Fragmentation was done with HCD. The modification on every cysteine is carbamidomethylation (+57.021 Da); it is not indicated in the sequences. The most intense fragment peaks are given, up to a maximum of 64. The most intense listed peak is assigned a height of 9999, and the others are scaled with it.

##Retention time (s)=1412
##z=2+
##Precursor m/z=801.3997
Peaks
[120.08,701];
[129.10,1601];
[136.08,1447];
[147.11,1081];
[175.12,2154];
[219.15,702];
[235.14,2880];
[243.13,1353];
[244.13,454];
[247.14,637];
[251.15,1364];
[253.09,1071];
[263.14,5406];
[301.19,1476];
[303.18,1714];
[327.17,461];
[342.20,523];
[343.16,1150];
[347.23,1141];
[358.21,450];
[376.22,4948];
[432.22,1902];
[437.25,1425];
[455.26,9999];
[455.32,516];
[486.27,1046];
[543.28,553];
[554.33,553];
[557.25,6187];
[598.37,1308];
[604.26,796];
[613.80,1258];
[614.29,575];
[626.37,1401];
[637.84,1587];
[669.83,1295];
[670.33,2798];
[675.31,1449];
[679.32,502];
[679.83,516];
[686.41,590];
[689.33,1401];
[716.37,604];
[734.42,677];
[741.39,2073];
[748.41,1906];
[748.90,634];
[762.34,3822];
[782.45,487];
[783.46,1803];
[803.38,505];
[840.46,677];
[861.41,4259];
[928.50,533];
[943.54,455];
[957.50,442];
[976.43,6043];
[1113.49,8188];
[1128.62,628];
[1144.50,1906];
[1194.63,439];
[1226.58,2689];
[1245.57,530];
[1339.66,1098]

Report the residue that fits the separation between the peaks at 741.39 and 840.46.
Taking the difference yields 99.07, in agreement with valine (V), residue mass 99.07.

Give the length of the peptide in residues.
It contains 14 residues.

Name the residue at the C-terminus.
Arginine, symbol R.

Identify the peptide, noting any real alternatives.
YVLLHDVSAGDEQR
Confidence in the match: 99%

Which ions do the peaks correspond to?
immonium Y 136.08 | y1 175.12 | a2 235.14 | int(LH) 251.15 | int(HD) 253.09 | b2 263.14 | y2 303.18 | b3 376.22 | y3 432.22 | y10(2+) 557.25 | a5 598.37 | y11(2+) 613.80 | b5 626.37 | y12(2+) 670.33 | y6 675.31 | b6 741.39 | y7 762.34 | b7 840.46 | y8 861.41 | y9 976.43 | y10 1113.49 | y11 1226.58 | y12 1339.66